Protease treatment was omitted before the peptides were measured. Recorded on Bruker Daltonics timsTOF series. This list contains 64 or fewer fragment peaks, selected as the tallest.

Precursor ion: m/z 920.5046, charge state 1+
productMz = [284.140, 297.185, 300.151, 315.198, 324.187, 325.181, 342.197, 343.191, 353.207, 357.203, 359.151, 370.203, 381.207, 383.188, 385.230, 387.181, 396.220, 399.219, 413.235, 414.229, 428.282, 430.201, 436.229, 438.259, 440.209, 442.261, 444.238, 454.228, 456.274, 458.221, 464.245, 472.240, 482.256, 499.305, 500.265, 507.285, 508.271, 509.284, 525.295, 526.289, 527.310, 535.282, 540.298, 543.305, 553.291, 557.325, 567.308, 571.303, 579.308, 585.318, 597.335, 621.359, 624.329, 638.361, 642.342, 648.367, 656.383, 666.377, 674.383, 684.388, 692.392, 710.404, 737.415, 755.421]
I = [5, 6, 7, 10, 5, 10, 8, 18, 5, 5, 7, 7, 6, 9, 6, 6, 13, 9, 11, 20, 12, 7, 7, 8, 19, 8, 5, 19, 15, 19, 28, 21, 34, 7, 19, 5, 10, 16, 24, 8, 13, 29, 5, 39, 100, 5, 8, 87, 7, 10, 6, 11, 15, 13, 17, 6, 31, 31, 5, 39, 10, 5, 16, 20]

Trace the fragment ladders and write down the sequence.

A precursor at m/z 920.5046 with charge 1+ means a neutral mass of 919.497 Da.

Reading the b ions from the N-terminus, with a proton (1.007) as the start:
b 342.197: +341.190 = an unread stretch
b 399.219: +57.022 = G
b 500.265: +101.046 = T
b 571.303: +71.038 = A
b 684.388: +113.085 = L/I
b 755.421: +71.033 = A
Spacing between the final b ion and MH+ minus water: 147.07 = F

These singly charged ions give only part of the sequence: <341.190>GTALAF. I and L are not distinguished.

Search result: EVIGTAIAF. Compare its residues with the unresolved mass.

341.190: EVI, 341.195 by calculation
Peptide mass: 919.501 Da (calculated).

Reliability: 99%
Ions assigned: b3 at 342.197; int IGTA at 343.191; b4-H2O at 381.207; b4 at 399.219; b5-H2O at 482.256; b5 at 500.265; a6 at 543.305; b6-H2O at 553.291; b6 at 571.303; y6 at 579.308; a7 at 656.383; b7-H2O at 666.377; y7-H2O at 674.383; b7 at 684.388; y7 at 692.392; b8-H2O at 737.415; b8 at 755.421